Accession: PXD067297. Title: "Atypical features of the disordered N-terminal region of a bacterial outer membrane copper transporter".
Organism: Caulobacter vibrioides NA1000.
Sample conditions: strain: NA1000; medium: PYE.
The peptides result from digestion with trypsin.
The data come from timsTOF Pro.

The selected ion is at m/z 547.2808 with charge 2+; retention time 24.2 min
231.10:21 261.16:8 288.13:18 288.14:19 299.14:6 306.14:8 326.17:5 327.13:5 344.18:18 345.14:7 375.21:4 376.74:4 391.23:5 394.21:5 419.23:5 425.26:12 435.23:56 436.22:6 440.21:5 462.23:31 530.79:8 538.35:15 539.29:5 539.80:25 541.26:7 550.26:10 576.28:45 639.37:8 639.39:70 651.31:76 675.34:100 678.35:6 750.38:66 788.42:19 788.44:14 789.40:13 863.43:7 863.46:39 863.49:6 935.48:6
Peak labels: y3 +PYR 435.23, y4 +D 550.26, y5 +T 651.31, y6 +V 750.38, y7 +I 863.46, b2 +TE 231.10, b3 +I 344.18, b3-H2O 326.17
Candidates, best first:
#1 TEIVTDPYR (confidence 99%)
Modified residues: none; Chemical formula: C48H76N12O17; Monoisotopic mass: 1092.5451 Da; Matched intensity: 37%; Bonds covered: 5 of 8; From protein: Release factor glutamine methyltransferase (prmC, Q9A9T7); Location: 41-49; Observed mass: 1092.547 Da
Likely interfering peptide: GTFIVNGTER, 2+, precursor 547.28. Ions: b3 306.14, b4 419.23, y4 462.23, y5 576.28, y6 675.34